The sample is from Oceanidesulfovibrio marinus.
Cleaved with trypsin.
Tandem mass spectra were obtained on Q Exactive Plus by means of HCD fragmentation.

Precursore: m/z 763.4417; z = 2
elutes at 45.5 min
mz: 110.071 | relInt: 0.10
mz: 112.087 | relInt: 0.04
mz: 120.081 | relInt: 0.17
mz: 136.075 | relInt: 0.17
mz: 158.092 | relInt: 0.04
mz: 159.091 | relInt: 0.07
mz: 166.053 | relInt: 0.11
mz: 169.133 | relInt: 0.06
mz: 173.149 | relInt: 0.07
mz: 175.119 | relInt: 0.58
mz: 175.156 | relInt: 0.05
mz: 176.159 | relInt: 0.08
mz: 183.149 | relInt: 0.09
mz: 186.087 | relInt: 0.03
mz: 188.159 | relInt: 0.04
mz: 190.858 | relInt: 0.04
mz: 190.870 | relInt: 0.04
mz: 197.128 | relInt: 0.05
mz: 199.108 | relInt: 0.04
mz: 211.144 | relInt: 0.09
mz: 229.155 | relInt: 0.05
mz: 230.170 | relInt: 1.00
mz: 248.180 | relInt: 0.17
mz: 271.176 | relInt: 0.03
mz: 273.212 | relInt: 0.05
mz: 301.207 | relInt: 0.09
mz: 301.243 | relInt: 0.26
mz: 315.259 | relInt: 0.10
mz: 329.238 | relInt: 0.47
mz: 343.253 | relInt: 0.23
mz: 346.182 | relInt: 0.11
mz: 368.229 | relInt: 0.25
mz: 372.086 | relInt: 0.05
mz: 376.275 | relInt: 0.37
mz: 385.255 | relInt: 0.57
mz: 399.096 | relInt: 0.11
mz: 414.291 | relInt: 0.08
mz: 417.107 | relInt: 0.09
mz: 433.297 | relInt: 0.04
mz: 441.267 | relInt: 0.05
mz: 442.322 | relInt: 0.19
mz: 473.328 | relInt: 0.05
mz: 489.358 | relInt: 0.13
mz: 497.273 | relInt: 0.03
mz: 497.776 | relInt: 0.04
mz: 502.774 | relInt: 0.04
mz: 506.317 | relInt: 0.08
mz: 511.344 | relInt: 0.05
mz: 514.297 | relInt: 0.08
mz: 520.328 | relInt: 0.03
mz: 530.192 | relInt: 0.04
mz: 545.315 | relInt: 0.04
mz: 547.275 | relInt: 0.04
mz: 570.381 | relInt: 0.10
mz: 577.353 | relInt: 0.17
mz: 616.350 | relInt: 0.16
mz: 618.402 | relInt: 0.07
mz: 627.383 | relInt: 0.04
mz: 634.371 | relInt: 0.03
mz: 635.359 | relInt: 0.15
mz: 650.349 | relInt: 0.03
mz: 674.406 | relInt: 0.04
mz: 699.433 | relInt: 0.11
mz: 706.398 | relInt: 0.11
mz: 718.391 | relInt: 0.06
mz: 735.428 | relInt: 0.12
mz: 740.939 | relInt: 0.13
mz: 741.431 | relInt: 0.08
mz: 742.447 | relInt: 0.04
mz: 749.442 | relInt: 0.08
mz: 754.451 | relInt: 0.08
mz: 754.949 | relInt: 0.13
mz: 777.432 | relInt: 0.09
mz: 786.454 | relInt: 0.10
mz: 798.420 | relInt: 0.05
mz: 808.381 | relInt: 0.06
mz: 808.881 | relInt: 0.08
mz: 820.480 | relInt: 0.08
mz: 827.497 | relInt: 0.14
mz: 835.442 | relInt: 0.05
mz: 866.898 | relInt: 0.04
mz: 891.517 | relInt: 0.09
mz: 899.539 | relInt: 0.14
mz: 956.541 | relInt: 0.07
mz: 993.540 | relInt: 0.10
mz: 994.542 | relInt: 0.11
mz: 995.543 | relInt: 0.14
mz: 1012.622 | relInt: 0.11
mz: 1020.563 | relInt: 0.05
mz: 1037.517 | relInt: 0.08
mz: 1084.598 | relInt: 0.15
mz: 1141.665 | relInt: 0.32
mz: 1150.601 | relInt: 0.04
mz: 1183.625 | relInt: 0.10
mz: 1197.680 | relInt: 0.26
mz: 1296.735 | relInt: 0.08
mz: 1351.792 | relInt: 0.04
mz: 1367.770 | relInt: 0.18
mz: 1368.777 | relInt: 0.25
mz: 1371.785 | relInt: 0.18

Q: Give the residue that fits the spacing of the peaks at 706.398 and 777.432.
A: Here the gap is 71.034, a match for alanine (A) with its residue mass of 71.037.

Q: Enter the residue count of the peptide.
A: The peptide has 9 residues.

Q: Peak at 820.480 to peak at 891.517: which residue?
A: The difference is 71.037, which corresponds to alanine (A), residue mass 71.037.

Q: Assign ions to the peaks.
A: imm Y 136.08 | cleaved tag 230.17 | a1 315.26 | b1 343.25 | y1 376.28 | y2 489.36 | b2 506.32 | y3 618.40 | b3 635.36 | b4 706.40 | y4 749.44 | b5 777.43 | y5 820.48 | y6 891.52 | y7 1020.56 | b7 1037.52 | b8 1150.60 | y8 1183.63

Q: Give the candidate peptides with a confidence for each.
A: (+229.16)-LYEAAMELK(+229.16)
Reliability: 0.99
Other possibilities: none found

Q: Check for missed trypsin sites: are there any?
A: No site was missed.

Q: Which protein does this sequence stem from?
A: Glutamine synthetase (DQK91_03950, A0A6P1ZJN8), residues 396 to 404; it is shared, with other genes numbering 1.